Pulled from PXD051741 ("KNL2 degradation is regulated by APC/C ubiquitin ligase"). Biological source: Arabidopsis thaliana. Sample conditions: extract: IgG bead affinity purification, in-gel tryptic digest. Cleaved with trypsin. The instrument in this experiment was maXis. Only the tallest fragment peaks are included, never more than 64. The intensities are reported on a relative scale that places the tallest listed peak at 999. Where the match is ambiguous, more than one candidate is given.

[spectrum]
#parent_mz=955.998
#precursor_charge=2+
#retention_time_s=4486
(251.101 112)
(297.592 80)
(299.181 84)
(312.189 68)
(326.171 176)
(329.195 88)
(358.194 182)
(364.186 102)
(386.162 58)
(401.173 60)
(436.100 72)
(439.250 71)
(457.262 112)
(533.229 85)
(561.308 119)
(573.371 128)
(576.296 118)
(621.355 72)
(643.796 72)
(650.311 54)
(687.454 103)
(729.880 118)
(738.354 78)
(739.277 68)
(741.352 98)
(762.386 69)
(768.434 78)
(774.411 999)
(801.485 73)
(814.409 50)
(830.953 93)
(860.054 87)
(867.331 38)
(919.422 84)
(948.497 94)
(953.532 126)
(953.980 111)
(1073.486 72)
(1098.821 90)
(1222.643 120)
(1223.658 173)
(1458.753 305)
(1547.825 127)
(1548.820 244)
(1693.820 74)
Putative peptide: SYLPIDPATNAFFDLVK (probable, 90%)
Chemical formula: C91H135N19O26
Calculated mass: 1909.9826 Da
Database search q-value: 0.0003
Measured neutral mass: 1909.981 Da
Peak annotations: 251.101 (b2), 326.171 (PID internal), 364.186 (b3), 457.262 (y4-NH3), 621.355 (y5), 768.434 (y6), 774.411 (y14^2), 830.953 (y15^2), 1222.643 (y11), 1547.825 (y14)